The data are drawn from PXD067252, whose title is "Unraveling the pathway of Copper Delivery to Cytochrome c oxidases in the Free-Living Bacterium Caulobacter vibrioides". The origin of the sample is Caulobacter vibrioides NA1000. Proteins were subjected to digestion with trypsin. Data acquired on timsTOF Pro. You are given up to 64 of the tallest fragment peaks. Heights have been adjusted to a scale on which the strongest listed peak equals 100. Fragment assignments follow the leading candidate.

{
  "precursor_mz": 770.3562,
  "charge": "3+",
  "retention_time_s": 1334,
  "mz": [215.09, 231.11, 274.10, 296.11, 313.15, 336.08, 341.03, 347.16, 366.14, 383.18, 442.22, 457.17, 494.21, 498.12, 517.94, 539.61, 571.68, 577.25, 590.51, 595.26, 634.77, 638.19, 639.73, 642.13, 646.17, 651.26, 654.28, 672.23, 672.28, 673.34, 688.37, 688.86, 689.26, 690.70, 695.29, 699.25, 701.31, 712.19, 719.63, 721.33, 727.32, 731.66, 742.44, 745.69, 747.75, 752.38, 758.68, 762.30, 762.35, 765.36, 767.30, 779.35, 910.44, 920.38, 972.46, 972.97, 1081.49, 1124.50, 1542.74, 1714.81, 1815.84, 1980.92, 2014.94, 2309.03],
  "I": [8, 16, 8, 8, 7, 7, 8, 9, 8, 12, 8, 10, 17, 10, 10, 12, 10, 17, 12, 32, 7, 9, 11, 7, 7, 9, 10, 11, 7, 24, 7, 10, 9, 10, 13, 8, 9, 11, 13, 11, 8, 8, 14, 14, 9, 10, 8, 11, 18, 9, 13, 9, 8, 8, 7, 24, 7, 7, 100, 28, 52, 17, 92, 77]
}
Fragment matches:
ion	m/z
y15	1542.74
y17	1714.81
y18	1815.84
y19++	972.46
y20	2014.94
y21++	1081.49
b4	494.21
b5	595.26
b7	767.30
b5-H2O	577.25
TGD internal	274.10
Possible sequences:
* FM[Oxidation]AQTGDPTNTGEGGSDRPNLK | 0.90
Modified residues: oxidation on M2; Calculated monoisotopic mass: 2308.0390 Da; Mass error: +3.4 ppm; Share of listed intensity explained: 38%; Taxon: Caulobacter vibrioides; Measured neutral mass: 2308.047 Da; Residues the ladder does not order: G6-D7, P8-K22